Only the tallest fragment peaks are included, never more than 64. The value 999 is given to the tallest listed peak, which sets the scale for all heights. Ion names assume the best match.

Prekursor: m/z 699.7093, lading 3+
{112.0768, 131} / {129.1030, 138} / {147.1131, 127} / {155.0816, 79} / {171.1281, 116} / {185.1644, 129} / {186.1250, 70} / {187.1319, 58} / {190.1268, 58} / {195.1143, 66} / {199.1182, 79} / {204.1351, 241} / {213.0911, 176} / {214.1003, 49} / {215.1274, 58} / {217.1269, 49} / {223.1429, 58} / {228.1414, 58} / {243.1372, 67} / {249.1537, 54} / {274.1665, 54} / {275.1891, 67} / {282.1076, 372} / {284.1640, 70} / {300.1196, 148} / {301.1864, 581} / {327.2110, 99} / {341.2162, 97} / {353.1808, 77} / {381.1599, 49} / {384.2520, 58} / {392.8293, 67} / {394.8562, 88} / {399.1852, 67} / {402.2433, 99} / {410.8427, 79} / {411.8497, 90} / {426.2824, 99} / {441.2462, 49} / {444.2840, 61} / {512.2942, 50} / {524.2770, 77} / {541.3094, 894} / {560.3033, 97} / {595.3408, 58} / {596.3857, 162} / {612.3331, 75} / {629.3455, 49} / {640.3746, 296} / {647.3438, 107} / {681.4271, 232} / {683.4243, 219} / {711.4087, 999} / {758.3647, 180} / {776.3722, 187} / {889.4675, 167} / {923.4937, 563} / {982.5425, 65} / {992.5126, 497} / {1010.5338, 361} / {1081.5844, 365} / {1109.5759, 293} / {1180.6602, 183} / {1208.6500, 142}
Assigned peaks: y1 +K 147.1131, y2 +G 204.1351, y3 +P 301.1864, y6 +TGT 560.3033, y7 +S 647.3438, y8 +E 776.3722, y9 +I 889.4675, b2 +AR 228.1414, b3 +V 327.2110, b4 +V 426.2824, b5 +D 541.3094, b6 +V 640.3746, b7 +A 711.4087, b9 +PD 923.4937, b10 +S 1010.5338, b11 +V 1109.5759, b12 +V 1208.6500, y1-18 129.1030, y2-18 186.1250, y3-17 284.1640, y5-18 441.2462, y8-18 758.3647, b5-17 524.2770, b10-18 992.5126, a12 1180.6602, PG internal 155.0816, PDS-18 internal 282.1076, PDS internal 300.1196, PDSV internal 399.1852
Proposed peptide: ARVVDVAPDSVVIESTGTPGK
Assignment confidence: almost certain, 99%
PTMs: none | Molecular formula: C90H153N25O32 | Monoisotopic mass: 2096.1113 Da | Share of listed intensity explained: 69% | Cleavages seen: 16 of 20 | Protein match: Acetolactate synthase small subunit (Cgl1272, Q79VG4) | Protein positions: 116-136 | Protein's organism: Corynebacterium glutamicum | Order not fixed by the main ion series: A1-R2, P8-D9, T16-T18

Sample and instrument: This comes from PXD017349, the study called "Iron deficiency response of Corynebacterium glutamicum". The sample is from Corynebacterium glutamicum ATCC 13032. The enzyme used for digestion was trypsin. The spectra were recorded on TripleTOF 6600.